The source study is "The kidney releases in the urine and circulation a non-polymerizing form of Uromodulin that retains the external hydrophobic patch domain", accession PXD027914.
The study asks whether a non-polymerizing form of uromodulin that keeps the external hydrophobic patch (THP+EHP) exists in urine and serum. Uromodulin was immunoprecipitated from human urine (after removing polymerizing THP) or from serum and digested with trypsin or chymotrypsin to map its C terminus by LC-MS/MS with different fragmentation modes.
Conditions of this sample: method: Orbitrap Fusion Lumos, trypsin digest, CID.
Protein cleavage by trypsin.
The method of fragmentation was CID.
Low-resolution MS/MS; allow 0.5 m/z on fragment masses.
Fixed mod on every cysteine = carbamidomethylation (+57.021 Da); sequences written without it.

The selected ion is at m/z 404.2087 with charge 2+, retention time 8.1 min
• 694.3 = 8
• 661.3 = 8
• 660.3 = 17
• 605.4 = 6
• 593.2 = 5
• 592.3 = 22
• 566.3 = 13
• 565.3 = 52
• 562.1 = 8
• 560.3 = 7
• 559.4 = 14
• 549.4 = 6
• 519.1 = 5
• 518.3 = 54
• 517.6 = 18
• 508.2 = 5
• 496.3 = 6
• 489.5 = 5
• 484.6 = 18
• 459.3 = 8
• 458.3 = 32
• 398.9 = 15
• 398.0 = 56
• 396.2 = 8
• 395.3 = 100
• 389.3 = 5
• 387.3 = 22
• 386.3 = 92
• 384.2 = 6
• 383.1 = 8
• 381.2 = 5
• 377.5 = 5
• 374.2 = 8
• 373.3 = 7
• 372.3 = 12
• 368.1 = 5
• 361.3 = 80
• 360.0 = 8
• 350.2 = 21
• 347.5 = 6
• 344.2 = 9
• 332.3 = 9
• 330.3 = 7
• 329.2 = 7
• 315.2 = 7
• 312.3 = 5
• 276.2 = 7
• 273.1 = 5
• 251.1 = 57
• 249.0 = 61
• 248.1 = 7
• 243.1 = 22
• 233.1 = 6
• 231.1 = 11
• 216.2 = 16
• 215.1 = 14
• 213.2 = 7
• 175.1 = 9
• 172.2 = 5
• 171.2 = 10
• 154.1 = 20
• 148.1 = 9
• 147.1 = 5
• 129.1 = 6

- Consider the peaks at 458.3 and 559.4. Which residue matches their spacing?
  That is a gap of 101.1, so it matches threonine (T) (residue mass 101.0).

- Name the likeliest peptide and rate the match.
  SKELTTE (confidence 85%)

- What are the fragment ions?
  148.1	y1+
216.2	b2+
231.1	y2-H2O+
249.0	y2+
350.2	y3+
395.3	p-H2O++
458.3	b4+
459.3	b4+ 13C
559.4	b5+
560.3	b5+ 13C
592.3	y5+
593.2	y5+ 13C
660.3	b6+
661.3	b6+ 13C